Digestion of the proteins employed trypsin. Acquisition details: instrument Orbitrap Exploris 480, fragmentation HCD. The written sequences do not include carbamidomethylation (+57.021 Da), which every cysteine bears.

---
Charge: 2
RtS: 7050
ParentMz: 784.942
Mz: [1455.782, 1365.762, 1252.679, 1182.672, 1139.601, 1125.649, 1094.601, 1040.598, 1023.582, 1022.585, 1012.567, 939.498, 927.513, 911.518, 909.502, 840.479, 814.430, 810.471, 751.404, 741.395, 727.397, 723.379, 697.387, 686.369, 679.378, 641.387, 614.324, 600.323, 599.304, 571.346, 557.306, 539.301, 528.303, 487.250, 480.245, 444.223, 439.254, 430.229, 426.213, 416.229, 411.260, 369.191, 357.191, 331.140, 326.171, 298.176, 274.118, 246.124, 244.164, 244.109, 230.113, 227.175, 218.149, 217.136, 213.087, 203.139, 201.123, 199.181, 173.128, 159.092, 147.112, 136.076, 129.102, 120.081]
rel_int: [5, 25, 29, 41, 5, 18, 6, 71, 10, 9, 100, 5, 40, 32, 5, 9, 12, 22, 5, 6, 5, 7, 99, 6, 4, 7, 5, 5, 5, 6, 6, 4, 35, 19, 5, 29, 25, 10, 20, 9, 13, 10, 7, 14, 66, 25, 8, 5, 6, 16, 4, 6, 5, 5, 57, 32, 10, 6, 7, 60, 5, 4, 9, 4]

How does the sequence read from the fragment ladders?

The precursor is at m/z 784.942, its charge is 2+, and its neutral mass is 1567.869 Da.

y ions read from the C-terminal end; the starting point is water plus a proton (19.018):
y1 147.112: +128.094 = K
y2 218.149: +71.037 = A
y4 430.229: +212.080 = a gap consistent with D + P
y5 487.250: +57.021 = G
y7 697.387: +210.137 = a gap consistent with L/I + P
y8 810.471: +113.084 = L/I
y9 911.518: +101.047 = T
y10 1012.567: +101.049 = T
y11 1125.649: +113.082 = L/I
y12 1182.672: +57.023 = G
y14 1455.782: +273.110 = a gap consistent with C(+57.02) + L/I, or S + W
Interval from the last y ion to the full peptide (MH+): 113.09 = L/I

The b series is read from the N-terminus and starts from a proton (1.007):
b2 201.123: +200.116 = a gap consistent with L/I + S, or T + V
b4 444.223: +243.100 = a gap consistent with D + Q, or E + N, or G + W
b5 557.306: +113.083 = L/I

Across the two ladders, b 201.123 to the complement of y 1455.782: 87.02 = S
Across the two ladders, b 201.123 to the complement of y 1182.672: 186.09 = W

The steps fix LSWGLTTL(210.137 Da)G(212.080 Da)AK, where a mass stands for residues that they leave open. L is written for L/I.

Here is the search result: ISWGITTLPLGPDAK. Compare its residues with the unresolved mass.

The gap of 210.137 is PL, calculated 210.137.
The gap of 212.080 is PD, calculated 212.080.
Its calculated mass is 1567.861 Da, and the precursor gives 1567.869.

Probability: 99%
Annotated peaks: 129.102 [y1-H2O], 147.112 [y1], 159.092 [Imm-W], 173.128 [a2], 201.123 [b2], 213.087 [internal PD], 218.149 [y2], 244.109 [internal WG], 246.124 [internal SW-CO], 274.118 [internal SW], 331.140 [internal SWG], 357.191 [internal WGI], 369.191 [b3-H2O], 416.229 [a4], 426.213 [b4-H2O], 430.229 [y4], 444.223 [b4], 480.245 [internal PLGPD], 487.250 [y5], 539.301 [b5-H2O], 557.306 [b5], 679.378 [y7-H2O], 697.387 [y7], 741.395 [b7-H2O], 810.471 [y8], 911.518 [y9], 1012.567 [y10], 1125.649 [y11], 1182.672 [y12], 1455.782 [y14]